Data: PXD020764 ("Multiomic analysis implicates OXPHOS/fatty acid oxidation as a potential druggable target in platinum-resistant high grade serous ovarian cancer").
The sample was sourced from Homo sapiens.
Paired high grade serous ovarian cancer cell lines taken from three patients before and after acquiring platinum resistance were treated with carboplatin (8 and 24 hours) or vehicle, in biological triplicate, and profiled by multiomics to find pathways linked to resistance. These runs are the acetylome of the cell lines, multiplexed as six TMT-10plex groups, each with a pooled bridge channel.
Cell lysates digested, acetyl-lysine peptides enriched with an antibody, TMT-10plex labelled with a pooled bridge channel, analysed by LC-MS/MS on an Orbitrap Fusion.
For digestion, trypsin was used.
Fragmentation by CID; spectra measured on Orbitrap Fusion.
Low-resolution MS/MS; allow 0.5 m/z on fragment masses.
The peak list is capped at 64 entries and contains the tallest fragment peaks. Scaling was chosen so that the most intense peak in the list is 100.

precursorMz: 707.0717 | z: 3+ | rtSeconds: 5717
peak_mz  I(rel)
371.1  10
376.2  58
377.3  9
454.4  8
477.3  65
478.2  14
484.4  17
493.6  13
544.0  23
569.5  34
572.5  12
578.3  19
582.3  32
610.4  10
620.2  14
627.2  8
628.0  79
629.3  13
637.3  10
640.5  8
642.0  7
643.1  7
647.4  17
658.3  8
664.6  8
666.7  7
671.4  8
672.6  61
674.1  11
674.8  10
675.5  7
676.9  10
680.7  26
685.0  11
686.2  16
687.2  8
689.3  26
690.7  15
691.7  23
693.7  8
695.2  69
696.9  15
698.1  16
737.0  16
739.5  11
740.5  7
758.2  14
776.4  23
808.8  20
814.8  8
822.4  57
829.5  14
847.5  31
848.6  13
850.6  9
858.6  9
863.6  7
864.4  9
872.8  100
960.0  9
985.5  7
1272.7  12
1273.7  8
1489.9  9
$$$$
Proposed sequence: (+229.16)-ENVVQSVTSVAEK(+42.01)TK(+229.16)
Confidence: near certain, 99%
Modifications: a TMT 6/10/11-plex tag on the N-terminus, acetylation on K13 and a TMT 6/10/11-plex tag on K15
Calculated monoisotopic mass: 2118.1938 Da
Precursor error: -0.2 ppm
Explained intensity: 55%
Cleavages seen: 8 of 14
Protein match: Gamma-synuclein (SNCG, O76070)
Species: Homo sapiens
Precursor neutral mass: 2118.193 Da
Labelled peaks:
ion	m/z
y1	376.2
y1 iso1	377.3
y2	477.3
y2 iso1	478.2
b7-H2O++	484.4
b7++	493.6
b8++	544.0
b9-H2O++	578.3
b10-H2O++	628.0
b10++	637.3
y3	647.4
b4	671.4
b11++	672.6
b12++	737.0
y4	776.4
b13++	822.4
y5-H2O	829.5
y5	847.5
y5 iso1	848.6
b14-H2O++	863.6
b14++	872.8
b7	985.5
b10	1272.7
b10 iso1	1273.7